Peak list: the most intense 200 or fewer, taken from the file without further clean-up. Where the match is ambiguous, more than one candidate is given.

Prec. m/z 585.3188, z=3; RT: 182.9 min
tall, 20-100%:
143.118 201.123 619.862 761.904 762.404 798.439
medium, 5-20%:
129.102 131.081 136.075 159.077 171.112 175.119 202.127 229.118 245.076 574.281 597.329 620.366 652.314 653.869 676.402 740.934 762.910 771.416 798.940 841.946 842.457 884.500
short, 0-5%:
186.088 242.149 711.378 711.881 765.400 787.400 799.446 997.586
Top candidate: ASDEILQLLEQGRGPK
Certainty: 99%
Alternative assignments: nothing close
PTMs: none | Formula: C75H128N22O26 | Matched intensity: 33% | Cleavages seen: 8 of 15 | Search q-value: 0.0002 | Protein match: CmaX protein (cmaX, Q88L50) | Location: 129-144 | Species: Pseudomonas putida | Neutral mass: 1752.935 Da | Stretches of unproven order: L6-Q7, E10-K16
Labelled peaks:
* 771.416 = y_7
* 884.500 = y_8
* 997.586 = y_9
* 619.862 = y_11^2
* 676.402 = y_12^2
* 740.934 = y_13^2
* 798.439 = y_14^2
* 841.946 = y_15^2
* 159.077 = b_2
* 129.102 = y_1-H2O
* 131.081 = a_2
* 620.366 = y_11^2 iso1
* 798.940 = y_14^2 iso1
* 799.446 = y_14^2 iso2

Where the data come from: The sample was taken from Pseudomonas putida KT2440. Conditions of this sample: strain: PaW85 (KT2440 isogenic); material: whole cells; genotype: rluA deletion; medium: M9 glucose + casamino acids; time: mid-log phase. Digestion was done with trypsin. Measurements were performed with LTQ Orbitrap XL as the instrument.